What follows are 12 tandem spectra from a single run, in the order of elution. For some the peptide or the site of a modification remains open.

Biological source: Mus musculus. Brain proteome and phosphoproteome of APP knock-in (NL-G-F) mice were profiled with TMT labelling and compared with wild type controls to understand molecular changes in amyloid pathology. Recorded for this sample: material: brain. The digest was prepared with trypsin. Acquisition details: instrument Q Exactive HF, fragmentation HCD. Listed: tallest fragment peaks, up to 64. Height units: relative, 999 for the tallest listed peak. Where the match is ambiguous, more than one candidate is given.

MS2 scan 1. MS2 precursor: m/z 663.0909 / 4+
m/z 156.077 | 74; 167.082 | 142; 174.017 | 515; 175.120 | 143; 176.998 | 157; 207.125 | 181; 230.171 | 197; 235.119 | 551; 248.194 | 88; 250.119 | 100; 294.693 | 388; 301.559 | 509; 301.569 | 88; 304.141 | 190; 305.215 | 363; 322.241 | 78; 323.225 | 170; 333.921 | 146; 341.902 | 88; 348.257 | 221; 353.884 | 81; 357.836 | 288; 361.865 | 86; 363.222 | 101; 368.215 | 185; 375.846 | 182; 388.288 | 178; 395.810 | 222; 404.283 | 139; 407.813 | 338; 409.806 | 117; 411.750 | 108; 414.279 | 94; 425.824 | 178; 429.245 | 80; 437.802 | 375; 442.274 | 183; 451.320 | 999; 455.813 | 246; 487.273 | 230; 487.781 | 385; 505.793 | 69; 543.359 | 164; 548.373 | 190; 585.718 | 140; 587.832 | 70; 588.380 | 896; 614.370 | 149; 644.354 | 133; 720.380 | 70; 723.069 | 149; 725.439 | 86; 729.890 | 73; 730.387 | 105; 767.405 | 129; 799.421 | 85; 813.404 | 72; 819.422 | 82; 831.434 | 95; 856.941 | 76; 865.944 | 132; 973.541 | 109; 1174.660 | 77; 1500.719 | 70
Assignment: (tmtpro)-VRPNSDLSNSTGQS(ph)PHHK(tmtpro)
Probability correct: 75%
Alternatives: (tmtpro)-VRPNSDLSNS(ph)TGQSPHHK(tmtpro) (10%); (tmtpro)-VRPNSDLSNST(ph)GQSPHHK(tmtpro) (5%)
The doubt is over which residue is modified.
Assignments, taking the likeliest candidate: y2++ (294.693); whole tag (305.215); y3++ (363.222); b1 (404.283); y4++ (411.750); y1 (451.320); b6++ (487.273); b2-NH3 (543.359); y2 (588.380); b9++ (644.354); y3 (725.439); b6 (973.541)

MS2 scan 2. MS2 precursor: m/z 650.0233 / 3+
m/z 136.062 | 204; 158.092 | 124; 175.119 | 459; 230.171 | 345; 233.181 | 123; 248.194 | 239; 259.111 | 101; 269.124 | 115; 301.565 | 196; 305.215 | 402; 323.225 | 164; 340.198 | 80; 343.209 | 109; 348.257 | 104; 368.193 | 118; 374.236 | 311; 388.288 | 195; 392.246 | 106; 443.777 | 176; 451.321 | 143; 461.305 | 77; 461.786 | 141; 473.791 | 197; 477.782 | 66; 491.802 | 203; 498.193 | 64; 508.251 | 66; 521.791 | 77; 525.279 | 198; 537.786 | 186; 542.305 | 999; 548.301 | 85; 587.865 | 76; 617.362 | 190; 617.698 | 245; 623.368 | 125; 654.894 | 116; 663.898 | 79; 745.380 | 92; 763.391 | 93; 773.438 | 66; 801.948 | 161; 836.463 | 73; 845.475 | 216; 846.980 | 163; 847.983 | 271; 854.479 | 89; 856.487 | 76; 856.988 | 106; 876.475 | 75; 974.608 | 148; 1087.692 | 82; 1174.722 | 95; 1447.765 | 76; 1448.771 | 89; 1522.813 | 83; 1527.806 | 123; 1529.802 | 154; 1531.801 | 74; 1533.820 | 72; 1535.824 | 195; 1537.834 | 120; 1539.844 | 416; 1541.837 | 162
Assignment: (tmtpro)-SS(ph)SQSIK(tmtpro)PGNVR
Probability correct: 50%
Alternatives: (tmtpro)-SSS(ph)QSIK(tmtpro)PGNVR (35%); (tmtpro)-S(ph)SSQSIK(tmtpro)PGNVR (10%)
The doubt is over which residue is modified.
Assignments, taking the likeliest candidate: y1-NH3 (158.092); y1 (175.119); int. PGN (269.124); whole tag (305.215); int. PGNV (368.193); b1 (392.246); y5-NH3 (525.279); y5 (542.305); b3-H3PO4 (548.301); y8++ (587.865); parent-H3PO4+++ (617.362); parent-H3PO4+++ iso1 (617.698); b7-H3PO4++ (654.894); b5-H3PO4 (763.391); b6-H3PO4 (876.475); y6 (974.608); y7 (1087.692); y8 (1174.722)

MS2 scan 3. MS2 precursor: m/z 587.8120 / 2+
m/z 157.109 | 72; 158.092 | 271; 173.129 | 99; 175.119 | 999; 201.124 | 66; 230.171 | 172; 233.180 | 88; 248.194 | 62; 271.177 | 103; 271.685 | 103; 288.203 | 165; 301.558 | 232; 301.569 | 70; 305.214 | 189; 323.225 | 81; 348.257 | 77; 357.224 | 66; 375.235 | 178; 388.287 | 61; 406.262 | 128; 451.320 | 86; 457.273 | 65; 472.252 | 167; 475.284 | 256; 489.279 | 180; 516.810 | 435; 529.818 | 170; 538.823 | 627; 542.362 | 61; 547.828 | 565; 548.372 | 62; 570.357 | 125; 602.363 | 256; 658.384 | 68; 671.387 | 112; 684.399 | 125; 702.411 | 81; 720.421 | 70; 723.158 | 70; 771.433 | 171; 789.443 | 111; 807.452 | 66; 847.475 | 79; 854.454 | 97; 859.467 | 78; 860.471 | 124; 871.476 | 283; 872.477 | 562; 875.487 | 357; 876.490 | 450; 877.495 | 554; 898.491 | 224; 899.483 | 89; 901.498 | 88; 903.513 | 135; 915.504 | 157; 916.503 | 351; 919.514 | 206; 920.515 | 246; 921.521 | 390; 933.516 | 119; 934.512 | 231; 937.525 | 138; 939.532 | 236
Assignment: (tmtpro)-TS(ph)INSLR
Probability correct: 99%
Assignments: y1-H2O (157.109); y1-NH3 (158.092); y1 (175.119); y2-NH3 (271.177); y2 (288.203); whole tag (305.214); y3-H2O (357.224); y3 (375.235); b1 (406.262); y4-NH3 (472.252); b2-H3PO4 (475.284); y4 (489.279); parent-H3PO4++ (538.823); y5 (602.363); y6-H3PO4 (671.387); b4-H3PO4 (702.411); b5-H3PO4 (789.443)

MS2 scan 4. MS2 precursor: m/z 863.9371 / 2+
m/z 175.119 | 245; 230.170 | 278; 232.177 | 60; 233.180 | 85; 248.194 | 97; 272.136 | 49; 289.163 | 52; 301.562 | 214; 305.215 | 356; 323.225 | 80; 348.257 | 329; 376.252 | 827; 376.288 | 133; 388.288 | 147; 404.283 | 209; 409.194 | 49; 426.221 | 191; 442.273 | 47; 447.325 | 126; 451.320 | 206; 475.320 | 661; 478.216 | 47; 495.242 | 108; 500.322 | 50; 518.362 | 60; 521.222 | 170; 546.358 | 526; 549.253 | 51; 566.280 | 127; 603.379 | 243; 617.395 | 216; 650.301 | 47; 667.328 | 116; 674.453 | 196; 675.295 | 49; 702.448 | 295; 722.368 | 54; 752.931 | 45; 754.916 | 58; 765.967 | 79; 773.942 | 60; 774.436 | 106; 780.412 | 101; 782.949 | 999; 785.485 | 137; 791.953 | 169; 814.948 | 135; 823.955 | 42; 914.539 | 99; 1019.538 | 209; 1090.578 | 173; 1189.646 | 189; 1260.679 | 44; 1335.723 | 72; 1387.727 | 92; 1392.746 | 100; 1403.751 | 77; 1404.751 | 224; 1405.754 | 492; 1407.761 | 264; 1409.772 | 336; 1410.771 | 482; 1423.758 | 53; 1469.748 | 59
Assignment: (tmtpro)-AVAGVM(ox)ITAS(ph)HNR
Probability correct: 98%
Assignments: y1 (175.119); y2-NH3 (272.136); y2 (289.163); whole tag (305.215); a1 (348.257); b1 (376.252); y3-NH3 (409.194); y3 (426.221); a2 (447.325); b2 (475.320); y4-H3PO4 (495.242); a3 (518.362); b3 (546.358); y5-H3PO4 (566.280); b4 (603.379); y6-H3PO4 (667.328); a5 (674.453); b5 (702.448); y7-H3PO4 (780.412); b6-CH4SO (785.485); parent-H3PO4++ (814.948)

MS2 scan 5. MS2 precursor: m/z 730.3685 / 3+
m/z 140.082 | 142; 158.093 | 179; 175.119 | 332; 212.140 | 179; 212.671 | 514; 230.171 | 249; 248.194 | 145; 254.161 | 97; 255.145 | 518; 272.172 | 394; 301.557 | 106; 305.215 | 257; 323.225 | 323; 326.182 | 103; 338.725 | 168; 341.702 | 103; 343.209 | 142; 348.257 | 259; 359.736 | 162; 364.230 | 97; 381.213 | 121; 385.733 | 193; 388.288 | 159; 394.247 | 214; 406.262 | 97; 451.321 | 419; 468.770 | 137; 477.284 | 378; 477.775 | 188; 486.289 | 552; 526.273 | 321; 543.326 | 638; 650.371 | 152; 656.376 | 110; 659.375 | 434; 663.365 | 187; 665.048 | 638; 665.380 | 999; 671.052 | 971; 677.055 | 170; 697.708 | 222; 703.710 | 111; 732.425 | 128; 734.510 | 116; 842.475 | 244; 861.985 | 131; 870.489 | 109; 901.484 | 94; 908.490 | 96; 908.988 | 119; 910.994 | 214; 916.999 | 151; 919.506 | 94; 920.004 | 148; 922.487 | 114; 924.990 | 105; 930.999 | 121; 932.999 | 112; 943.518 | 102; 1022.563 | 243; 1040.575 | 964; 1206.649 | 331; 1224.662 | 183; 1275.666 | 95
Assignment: (tmtpro)-RTRS(ph)PS(ph)PTLGESLAPR
Probability correct: 99%
Assignments: y1-NH3 (158.093); y1 (175.119); y2-H2O (254.161); y2-NH3 (255.145); y2 (272.172); whole tag (305.215); y3-NH3 (326.182); y3 (343.209); b3++ (359.736); b4-H3PO4++ (394.247); b6-H3PO4++ (526.273); y5 (543.326); parent-H3PO4+++ (697.708); y8 (842.475); y9 (943.518); y10-H2O (1022.563); y10 (1040.575); y12-H3PO4 (1206.649)

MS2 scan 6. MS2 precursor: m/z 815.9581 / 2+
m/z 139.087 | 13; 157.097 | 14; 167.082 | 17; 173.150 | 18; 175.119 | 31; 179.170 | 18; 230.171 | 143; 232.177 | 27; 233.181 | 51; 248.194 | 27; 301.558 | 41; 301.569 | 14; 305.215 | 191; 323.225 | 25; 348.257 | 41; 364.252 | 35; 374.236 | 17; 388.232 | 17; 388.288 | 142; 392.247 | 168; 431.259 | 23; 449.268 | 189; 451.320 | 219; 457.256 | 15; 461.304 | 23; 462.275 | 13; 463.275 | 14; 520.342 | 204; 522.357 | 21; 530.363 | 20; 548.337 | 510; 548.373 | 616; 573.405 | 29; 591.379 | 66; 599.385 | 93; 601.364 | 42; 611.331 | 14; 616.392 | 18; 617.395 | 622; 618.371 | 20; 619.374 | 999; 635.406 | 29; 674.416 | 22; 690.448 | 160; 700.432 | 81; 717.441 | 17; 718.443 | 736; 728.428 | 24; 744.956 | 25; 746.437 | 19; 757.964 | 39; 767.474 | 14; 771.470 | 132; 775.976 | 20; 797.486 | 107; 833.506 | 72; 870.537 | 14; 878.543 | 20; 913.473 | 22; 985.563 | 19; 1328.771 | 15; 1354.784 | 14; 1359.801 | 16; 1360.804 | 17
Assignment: (tmtpro)-SGVAVPT(ph)SPK(tmtpro)
Probability correct: 50%
Alternatives: (tmtpro)-SGVAVPTS(ph)PK(tmtpro) (45%)
The doubt is over which residue is modified.
Assignments, taking the likeliest candidate: int. GV (157.097); whole tag (305.215); a1 (364.252); b1 (392.247); b2-H2O (431.259); b2 (449.268); y1 (451.320); a3 (520.342); y2-H2O (530.363); b3 (548.337); y2 (548.373); a4 (591.379); b4-H2O (601.364); y9-H2O++ (611.331); y3-H2O (617.395); b4 (619.374); y3 (635.406); a5 (690.448); b5-H2O (700.432); b5 (718.443); b6-H2O (797.486); y5 (913.473); b8-H3PO4 (985.563)

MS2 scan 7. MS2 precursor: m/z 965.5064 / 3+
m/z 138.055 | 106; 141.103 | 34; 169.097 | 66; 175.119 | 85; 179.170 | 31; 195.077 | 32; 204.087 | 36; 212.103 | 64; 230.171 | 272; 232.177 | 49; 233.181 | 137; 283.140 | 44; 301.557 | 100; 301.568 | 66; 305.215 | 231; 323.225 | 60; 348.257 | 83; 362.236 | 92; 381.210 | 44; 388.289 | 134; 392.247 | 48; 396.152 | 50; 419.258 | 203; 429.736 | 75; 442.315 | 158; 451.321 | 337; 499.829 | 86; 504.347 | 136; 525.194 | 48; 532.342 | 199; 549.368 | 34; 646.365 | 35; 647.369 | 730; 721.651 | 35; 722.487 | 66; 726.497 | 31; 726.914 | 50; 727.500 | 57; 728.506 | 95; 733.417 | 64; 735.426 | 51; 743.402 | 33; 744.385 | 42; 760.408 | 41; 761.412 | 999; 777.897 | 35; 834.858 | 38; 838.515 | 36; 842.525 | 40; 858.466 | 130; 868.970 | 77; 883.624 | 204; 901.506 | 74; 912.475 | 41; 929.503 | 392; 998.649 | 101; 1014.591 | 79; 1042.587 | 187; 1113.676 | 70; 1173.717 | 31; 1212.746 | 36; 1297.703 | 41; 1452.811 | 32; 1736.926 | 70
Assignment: (tmtpro)-GGIDNPAITS(ph)DQEVDDK(tmtpro)K(tmtpro)
Probability correct: 55%
Alternatives: (tmtpro)-GGIDNPAIT(ph)SDQEVDDK(tmtpro)K(tmtpro) (45%)
The doubt is over which residue is modified.
Assignments, taking the likeliest candidate: int. PA-CO (141.103); int. PA (169.097); int. NP (212.103); int. NPA (283.140); whole tag (305.215); b1 (362.236); b2 (419.258); y2++ (442.315); y1 (451.321); y3++ (499.829); a3 (504.347); b3 (532.342); b4 (647.369); y7-NH3++ (726.914); a5 (733.417); y7++ (735.426); b5-H2O (743.402); b5-NH3 (744.385); b5 (761.412); b6 (858.466); y2 (883.624); a7 (901.506); b7-NH3 (912.475); b7 (929.503); y3 (998.649); a8 (1014.591); b8 (1042.587); y4 (1113.676); y5 (1212.746); y7-NH3 (1452.811)

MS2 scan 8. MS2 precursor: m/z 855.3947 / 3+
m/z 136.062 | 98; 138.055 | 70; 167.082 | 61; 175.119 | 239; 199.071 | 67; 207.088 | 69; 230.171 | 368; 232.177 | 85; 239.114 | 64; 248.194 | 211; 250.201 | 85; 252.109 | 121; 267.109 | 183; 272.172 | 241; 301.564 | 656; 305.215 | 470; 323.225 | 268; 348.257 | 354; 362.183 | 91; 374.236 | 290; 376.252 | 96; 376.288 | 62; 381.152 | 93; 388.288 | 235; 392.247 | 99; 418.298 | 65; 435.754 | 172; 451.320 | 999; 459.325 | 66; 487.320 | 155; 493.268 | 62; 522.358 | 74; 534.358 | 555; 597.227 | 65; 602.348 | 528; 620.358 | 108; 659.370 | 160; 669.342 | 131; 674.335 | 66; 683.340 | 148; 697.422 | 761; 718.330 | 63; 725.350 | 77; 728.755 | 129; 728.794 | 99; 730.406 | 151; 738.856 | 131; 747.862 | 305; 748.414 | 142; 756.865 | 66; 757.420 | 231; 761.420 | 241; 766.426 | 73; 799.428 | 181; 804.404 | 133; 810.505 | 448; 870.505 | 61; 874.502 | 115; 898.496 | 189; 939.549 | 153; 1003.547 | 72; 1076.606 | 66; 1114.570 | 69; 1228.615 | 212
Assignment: (tmtpro)-S(ph)LDGAS(ph)VSENHEIYM(ox)K(tmtpro)
Probability correct: 55%
Alternatives: (tmtpro)-S(ph)LDGASVS(ph)ENHEIYM(ox)K(tmtpro) (20%); (tmtpro)-SLDGAS(ph)VS(ph)ENHEIYM(ox)K(tmtpro) (20%)
The doubt is over which residue is modified.
Assignments, taking the likeliest candidate: whole tag (305.215); int. ENH (381.152); y1 (451.320); b2-H3PO4 (487.320); y5-H2O++ (493.268); y2-CH4SO (534.358); b3-H3PO4 (602.348); b4-H3PO4 (659.370); y8-H2O++ (683.340); y3-CH4SO (697.422); b5-H3PO4 (730.406); y3 (761.420); y4-CH4SO (810.505); y4 (874.502); y5-CH4SO (939.549); y5 (1003.547); y6-CH4SO (1076.606)

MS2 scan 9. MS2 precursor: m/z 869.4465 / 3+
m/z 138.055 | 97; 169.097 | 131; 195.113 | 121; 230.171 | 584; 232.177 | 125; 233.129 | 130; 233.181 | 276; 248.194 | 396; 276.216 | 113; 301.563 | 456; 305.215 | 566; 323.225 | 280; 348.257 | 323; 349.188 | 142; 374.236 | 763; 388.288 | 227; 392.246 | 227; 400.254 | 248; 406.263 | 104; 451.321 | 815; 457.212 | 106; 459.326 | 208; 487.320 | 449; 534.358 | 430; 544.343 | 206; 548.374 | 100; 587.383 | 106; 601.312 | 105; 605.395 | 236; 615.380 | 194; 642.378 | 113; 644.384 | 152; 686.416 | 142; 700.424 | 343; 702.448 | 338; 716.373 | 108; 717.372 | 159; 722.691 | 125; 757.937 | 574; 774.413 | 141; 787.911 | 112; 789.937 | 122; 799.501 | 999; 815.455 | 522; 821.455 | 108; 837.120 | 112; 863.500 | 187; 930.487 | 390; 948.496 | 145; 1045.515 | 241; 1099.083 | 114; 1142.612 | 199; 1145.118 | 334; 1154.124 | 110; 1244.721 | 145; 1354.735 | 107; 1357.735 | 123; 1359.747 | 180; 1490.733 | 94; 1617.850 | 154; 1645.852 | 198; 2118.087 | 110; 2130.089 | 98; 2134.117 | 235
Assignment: (tmtpro)-S(ph)IGAAEDDRPYLAPPAM(ox)K(tmtpro)
Probability correct: 98%
Assignments: whole tag (305.215); y1 (451.321); b2-H3PO4 (487.320); y2-CH4SO (534.358); b3-H3PO4 (544.343); b9-H3PO4++ (601.312); y3-CH4SO (605.395); b4-H3PO4 (615.380); b5-H3PO4 (686.416); y4-CH4SO (702.448); y11-CH4SO++ (757.937); b12-H3PO4++ (787.911); y11++ (789.937); y5-CH4SO (799.501); b6-H3PO4 (815.455); y5 (863.500); b7-H3PO4 (930.487); b8-H3PO4 (1045.515); b13-H3PO4 (1645.852); y17-NH3 (2118.087)

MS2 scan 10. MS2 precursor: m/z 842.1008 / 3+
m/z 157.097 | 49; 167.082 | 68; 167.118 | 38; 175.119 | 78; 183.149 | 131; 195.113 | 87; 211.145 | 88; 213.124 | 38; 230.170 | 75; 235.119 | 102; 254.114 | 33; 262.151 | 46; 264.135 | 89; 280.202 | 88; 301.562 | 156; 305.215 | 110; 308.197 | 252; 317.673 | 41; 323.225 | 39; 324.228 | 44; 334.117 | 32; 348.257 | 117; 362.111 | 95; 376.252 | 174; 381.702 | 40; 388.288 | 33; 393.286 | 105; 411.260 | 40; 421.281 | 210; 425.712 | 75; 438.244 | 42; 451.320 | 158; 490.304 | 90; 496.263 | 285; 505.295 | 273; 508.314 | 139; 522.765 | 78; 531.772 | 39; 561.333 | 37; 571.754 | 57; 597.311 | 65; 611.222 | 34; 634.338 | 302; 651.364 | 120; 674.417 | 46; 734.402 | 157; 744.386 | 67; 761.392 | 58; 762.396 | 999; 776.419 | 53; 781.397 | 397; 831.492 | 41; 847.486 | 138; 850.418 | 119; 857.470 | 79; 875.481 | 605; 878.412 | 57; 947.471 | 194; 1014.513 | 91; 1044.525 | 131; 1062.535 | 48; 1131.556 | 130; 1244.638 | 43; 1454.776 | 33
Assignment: (tmtpro)-AEEQLPPLLSPPS(ph)PSTPHSR
Probability correct: 99%
Assignments: int. PP-CO (167.118); y1 (175.119); int. LP-CO (183.149); int. PP (195.113); int. LP (211.145); int. PH (235.119); y2 (262.151); whole tag (305.215); int. LPP (308.197); int. PLL (324.228); a1 (348.257); int. PPS(ph) (362.111); b1 (376.252); int. PLLS (411.260); int. LPPL (421.281); y8-H3PO4++ (425.712); y4 (496.263); b2 (505.295); int. PPLLS (508.314); y10-H3PO4++ (522.765); y10++ (571.754); y5 (597.311); b3 (634.338); a4 (734.402); b4-H2O (744.386); b4 (762.396); y15-H3PO4++ (776.419); y7 (781.397); a5 (847.486); y8-H3PO4 (850.418); b5-H2O (857.470); b5 (875.481); y9-H3PO4 (947.471); y10-H3PO4 (1044.525); y11-H3PO4 (1131.556); y12-H3PO4 (1244.638); y14-H3PO4 (1454.776)

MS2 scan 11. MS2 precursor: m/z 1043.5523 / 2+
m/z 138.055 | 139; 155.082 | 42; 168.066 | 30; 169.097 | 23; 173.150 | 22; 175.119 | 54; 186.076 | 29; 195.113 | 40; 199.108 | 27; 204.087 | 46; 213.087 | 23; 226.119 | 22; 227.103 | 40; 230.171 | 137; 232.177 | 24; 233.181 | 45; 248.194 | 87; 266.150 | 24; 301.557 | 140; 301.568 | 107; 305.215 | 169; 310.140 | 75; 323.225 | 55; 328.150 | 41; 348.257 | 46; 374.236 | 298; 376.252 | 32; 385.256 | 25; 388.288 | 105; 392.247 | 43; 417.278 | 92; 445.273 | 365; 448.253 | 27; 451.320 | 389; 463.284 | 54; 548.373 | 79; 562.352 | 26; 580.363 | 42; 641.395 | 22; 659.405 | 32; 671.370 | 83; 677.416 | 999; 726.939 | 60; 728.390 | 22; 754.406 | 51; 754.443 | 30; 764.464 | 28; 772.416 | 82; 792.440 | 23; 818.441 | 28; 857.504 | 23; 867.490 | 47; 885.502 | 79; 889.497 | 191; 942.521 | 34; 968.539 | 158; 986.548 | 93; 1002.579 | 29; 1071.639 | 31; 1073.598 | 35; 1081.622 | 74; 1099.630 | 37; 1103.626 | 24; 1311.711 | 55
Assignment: (tmtpro)-SAPET(ph)LTLPDPEK(tmtpro)
Probability correct: 65%
Alternatives: (tmtpro)-S(ph)APETLTLPDPEK(tmtpro) (30%)
The doubt is over which residue is modified.
Assignments, taking the likeliest candidate: int. AP (169.097); int. PE-CO (199.108); int. PD (213.087); int. PE (227.103); whole tag (305.215); int. PDP (310.140); b1 (392.247); b2-H2O (445.273); y1 (451.320); b2 (463.284); y2-H2O (562.352); y2 (580.363); y3-H2O (659.405); b4-H2O (671.370); y3 (677.416); b5-H3PO4 (772.416); y4 (792.440); b6-H3PO4 (885.502); y5 (889.497); b7-H3PO4 (986.548); y6 (1002.579); b8-H3PO4 (1099.630); y7 (1103.626); b10-H3PO4 (1311.711)

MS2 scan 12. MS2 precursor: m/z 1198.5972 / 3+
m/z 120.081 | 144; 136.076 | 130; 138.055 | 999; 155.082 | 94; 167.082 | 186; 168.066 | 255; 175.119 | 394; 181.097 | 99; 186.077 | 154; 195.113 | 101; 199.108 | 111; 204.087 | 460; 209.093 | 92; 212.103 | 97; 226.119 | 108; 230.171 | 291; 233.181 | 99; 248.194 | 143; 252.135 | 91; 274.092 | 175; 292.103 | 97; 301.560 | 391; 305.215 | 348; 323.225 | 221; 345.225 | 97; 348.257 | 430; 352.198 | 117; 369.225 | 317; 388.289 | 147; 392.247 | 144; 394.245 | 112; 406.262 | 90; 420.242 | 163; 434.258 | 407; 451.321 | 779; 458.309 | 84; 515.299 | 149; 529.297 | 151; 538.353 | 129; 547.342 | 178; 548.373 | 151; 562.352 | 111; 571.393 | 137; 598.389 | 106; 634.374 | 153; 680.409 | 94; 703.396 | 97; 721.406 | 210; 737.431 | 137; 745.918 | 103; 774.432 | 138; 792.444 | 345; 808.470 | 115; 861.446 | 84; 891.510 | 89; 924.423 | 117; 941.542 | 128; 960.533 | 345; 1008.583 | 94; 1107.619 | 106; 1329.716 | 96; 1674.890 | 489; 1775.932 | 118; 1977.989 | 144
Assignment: (tmtpro)-ELSSAVS(ph)PPNLHSDTPTFSYASLAGPTIPPR
Probability correct: 99%
Assignments: imm F (120.081); imm Y (136.076); y1 (175.119); int. AGP (226.119); whole tag (305.215); y3-NH3 (352.198); y3 (369.225); a1 (406.262); b1 (434.258); b2 (547.342); b3 (634.374); y6 (680.409); b4-H2O (703.396); b4 (721.406); y7 (737.431); b5-H2O (774.432); b5 (792.444); y8 (808.470); b6 (891.510); b7-H3PO4 (960.533); y10 (1008.583); y13 (1329.716); y16 (1674.890); y17 (1775.932); y19 (1977.989)